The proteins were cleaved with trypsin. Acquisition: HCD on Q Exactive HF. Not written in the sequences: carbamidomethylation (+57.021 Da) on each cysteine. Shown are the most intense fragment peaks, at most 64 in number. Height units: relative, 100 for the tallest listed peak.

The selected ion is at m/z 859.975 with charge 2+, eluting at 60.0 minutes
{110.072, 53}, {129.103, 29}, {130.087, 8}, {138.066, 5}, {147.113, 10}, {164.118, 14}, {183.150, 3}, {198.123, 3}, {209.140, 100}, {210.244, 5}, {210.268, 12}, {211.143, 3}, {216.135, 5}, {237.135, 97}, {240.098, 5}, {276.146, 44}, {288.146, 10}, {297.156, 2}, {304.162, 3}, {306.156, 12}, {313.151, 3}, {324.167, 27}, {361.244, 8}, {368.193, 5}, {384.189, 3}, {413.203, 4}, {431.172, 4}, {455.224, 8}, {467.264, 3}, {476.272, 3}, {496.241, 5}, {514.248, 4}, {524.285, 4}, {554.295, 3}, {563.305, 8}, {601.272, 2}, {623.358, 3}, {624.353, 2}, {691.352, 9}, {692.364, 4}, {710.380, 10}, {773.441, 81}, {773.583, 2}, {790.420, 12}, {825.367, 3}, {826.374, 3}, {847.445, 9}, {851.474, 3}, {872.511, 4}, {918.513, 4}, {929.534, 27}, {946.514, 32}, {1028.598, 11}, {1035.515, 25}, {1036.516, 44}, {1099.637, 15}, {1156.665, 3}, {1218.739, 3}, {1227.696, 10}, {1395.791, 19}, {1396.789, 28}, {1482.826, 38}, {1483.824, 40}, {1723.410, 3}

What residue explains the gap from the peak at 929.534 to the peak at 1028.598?
A residue mass of 99.068, that of valine (V), matches the observed gap of 99.064.

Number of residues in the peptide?
Residue count: 18.

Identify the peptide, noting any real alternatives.
1) HVSPAGAAVGVPLSDTLK | firm

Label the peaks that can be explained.
m/z 110.072: immonium H
m/z 129.103: y(1)-18
m/z 130.087: y(1)-17
m/z 147.113: y(1)
m/z 183.150: internal-PL-28
m/z 209.140: a(2)
m/z 211.143: internal-PL
m/z 237.135: b(2)
m/z 297.156: internal-PAGA
m/z 306.156: b(3)-18
m/z 313.151: internal-SPAG
m/z 324.167: b(3)
m/z 361.244: y(3)
m/z 368.193: internal-PAGAA
m/z 413.203: internal-PLSD
m/z 467.264: internal-PAGAAV
m/z 476.272: y(4)
m/z 514.248: internal-PLSDT
m/z 563.305: y(5)
m/z 691.352: b(8)
m/z 773.441: y(7)
m/z 790.420: b(9)
m/z 847.445: b(10)
m/z 851.474: parent-17^2
m/z 872.511: y(8)
m/z 918.513: a(11)
m/z 929.534: y(9)
m/z 946.514: b(11)
m/z 1028.598: y(10)
m/z 1099.637: y(11)
m/z 1227.696: y(13)
m/z 1395.791: y(15)
m/z 1396.789: y(15)+i
m/z 1482.826: y(16)
m/z 1483.824: y(16)+i

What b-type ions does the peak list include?
b2, b3, b8, b9, b10 and b11.

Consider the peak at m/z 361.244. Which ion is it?
m/z 361.244 = y(3); the last 3 residues (TLK), charge 1+.